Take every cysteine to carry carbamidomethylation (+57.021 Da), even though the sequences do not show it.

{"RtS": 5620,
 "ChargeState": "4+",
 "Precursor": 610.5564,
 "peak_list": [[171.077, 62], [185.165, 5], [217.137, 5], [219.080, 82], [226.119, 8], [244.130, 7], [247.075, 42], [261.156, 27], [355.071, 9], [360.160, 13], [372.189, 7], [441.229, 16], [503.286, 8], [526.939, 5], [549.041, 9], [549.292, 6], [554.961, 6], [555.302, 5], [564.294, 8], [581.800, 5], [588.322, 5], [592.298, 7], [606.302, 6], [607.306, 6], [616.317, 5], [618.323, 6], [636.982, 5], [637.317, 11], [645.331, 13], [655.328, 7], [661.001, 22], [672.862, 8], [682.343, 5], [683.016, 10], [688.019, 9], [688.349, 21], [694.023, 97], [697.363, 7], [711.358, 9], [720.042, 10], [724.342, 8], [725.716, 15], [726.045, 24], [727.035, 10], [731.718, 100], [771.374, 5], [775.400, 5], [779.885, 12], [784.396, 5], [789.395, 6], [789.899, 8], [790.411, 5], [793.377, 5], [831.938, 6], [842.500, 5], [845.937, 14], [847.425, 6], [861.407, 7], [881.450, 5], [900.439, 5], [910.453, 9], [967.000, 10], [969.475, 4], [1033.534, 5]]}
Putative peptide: DMIVMRDSFGIRHPSGHLENK
Reliability: confident
Not ruled out: none
PTMs: none; Monoisotopic mass: 2438.1947 Da; Error: +0.7 ppm; Bond coverage: 14 of 20; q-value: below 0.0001; Species: Mus musculus; Measured neutral mass: 2438.196 Da
Peak annotations:
mz,ion
261.156,y2
503.286,y4
697.363,y6
784.396,y7
881.450,y8
441.229,y8^2
672.862,y12^2
526.939,y14^3
847.425,y15^2
661.001,y17^3
694.023,y18^3
731.718,y19^3
549.041,y19^4
775.400,y20^3
581.800,y20^4
247.075,b2
360.160,b3
711.358,b12^2
779.885,b13^2
900.439,b16^2
244.130,y2-NH3
372.189,y3-H2O
771.374,b13-NH3^2
219.080,a2
606.302,prec-NH3^4
549.292,y19^4 iso1

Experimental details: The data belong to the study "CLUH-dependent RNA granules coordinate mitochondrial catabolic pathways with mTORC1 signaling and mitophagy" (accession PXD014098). Species: Mus musculus. Sample conditions: material: primary hepatocytes; genotype: liver-specific Cluh knockout. Proteolysis: trypsin. Spectra were acquired by HCD fragmentation; the instrument was Q Exactive.